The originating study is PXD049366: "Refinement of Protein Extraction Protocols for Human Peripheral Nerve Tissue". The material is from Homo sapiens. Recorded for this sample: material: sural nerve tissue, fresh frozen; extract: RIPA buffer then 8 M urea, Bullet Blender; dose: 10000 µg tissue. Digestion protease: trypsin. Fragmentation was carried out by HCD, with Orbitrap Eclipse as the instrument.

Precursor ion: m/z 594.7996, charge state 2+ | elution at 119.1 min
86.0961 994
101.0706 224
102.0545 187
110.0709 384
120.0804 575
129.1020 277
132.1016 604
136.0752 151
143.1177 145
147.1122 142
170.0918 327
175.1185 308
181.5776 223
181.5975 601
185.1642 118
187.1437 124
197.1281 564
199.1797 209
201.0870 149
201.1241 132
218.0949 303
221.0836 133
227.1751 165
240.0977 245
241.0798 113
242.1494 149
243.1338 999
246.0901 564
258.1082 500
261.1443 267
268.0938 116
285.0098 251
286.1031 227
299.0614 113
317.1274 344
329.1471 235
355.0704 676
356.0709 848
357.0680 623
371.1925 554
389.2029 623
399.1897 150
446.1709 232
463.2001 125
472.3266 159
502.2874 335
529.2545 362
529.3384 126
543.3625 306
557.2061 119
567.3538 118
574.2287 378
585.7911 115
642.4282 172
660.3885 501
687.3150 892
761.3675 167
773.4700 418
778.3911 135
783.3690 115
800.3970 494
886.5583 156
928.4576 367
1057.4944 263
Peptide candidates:
1. NMAEQIIQEI, confident
Molecular formula: C50H85N13O18S; Precursor error: -0.8 ppm; Share of listed intensity explained: 51%; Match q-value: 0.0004; Protein: Transketolase (TKT, P29401); Residues: 265-274; Species: Homo sapiens; Peptide ends: one end was not made by the enzyme
Assignments:
- imm L/I, 86.0961
- imm Q, 101.0706
- imm E, 102.0545
- y1, 132.1016
- int II-CO, 199.1797
- int AE, 201.0870
- a2, 218.0949
- int II, 227.1751
- int EQ-H2O, 240.0977
- int QI, 242.1494
- y2-H2O, 243.1338
- b2, 246.0901
- int EQ, 258.1082
- y2, 261.1443
- b3, 317.1274
- int AEQ, 329.1471
- y3-H2O, 371.1925
- y3, 389.2029
- b4, 446.1709
- y4, 502.2874
- b5-NH3, 557.2061
- b5, 574.2287
- p-H2O++, 585.7911
- b6, 687.3150
- b7-NH3, 783.3690
- b7, 800.3970
- b8, 928.4576
- b9, 1057.4944